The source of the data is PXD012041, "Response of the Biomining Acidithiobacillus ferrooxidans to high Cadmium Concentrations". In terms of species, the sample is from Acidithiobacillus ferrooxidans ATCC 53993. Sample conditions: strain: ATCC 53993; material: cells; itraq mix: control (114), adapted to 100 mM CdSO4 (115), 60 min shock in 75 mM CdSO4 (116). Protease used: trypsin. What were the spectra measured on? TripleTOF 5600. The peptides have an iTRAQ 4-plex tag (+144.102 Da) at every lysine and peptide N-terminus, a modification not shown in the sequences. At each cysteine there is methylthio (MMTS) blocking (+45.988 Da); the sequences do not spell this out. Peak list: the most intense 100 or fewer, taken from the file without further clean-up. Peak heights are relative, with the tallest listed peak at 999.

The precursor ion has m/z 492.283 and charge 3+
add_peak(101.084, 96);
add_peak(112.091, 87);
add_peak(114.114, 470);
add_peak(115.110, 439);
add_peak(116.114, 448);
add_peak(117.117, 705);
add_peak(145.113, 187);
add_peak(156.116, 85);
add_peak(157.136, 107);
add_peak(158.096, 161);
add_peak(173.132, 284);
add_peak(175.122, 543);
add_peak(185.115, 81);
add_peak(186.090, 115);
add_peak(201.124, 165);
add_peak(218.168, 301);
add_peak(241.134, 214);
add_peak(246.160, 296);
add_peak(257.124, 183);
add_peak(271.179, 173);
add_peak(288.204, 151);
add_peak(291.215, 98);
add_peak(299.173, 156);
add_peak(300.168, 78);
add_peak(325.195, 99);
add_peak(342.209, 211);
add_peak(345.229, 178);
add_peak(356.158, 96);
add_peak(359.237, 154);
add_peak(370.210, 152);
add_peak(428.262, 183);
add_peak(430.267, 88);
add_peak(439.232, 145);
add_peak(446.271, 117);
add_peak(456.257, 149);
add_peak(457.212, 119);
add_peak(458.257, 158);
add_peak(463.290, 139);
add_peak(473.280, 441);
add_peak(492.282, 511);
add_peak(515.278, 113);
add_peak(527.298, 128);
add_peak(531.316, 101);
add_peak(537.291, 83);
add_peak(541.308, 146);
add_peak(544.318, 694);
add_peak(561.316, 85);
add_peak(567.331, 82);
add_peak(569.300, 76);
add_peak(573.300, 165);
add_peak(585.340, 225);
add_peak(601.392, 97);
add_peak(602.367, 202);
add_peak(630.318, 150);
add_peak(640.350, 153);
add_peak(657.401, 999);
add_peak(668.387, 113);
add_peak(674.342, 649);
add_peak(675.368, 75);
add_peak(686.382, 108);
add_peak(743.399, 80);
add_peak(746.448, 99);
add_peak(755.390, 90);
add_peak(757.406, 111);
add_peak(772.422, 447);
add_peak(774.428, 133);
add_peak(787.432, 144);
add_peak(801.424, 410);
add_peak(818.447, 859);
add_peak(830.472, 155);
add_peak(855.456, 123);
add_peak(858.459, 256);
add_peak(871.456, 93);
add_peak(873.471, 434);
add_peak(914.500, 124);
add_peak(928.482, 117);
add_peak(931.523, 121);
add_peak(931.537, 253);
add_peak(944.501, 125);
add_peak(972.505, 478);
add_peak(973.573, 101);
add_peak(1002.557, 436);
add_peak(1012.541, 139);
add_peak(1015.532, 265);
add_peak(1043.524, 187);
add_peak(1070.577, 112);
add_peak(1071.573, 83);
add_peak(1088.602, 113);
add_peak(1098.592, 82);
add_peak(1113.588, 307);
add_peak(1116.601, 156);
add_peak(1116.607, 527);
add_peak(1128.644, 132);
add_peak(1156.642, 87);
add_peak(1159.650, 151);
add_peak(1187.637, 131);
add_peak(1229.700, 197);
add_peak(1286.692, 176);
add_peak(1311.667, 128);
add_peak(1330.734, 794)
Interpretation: TVTRTDLANAIR (confidence 0.99)
Molecular formula: C59[13C]3H111N20[15N]O20 | Calculated mass: 1473.8385 Da | Cleavages seen: 11 of 11 | From protein: Transketolase (tkt, A0A2W1KD92) | Organism: Acidithiobacillus ferrooxidans | Order not shown by the fragments: none
Peak annotations: y1+ (175.122); y2+ (288.204); y3+ (359.237); y4+ (473.280); y5+ (544.318); y6+ (657.401); y7+ (772.422); y8+ (873.471); y11+ (1229.700); b1+ (246.160); b2+ (345.229); b3+ (446.271); b4+ (602.367); b6+ (818.447); b7+ (931.537); b8+ (1002.557); b9+ (1116.607); b10+ (1187.637); y2-NH3+ (271.179); y3-NH3+ (342.209); y4-NH3+ (456.257); y5-NH3+ (527.298); y7-NH3+ (755.390); y8-H2O+ (855.456); y9-NH3+ (1012.541); y10-NH3+ (1113.588); b3-H2O+ (428.262); b4-NH3+ (585.340); b5-NH3+ (686.382); b6-NH3+ (801.424); b7-NH3+ (914.500); b9-H2O+ (1098.592); a10+ (1159.650); precursor+++ (492.282); VT internal (201.124); ANA internal (257.124); reporter ion (114.114); reporter ion (115.110); reporter ion (116.114); reporter ion (117.117)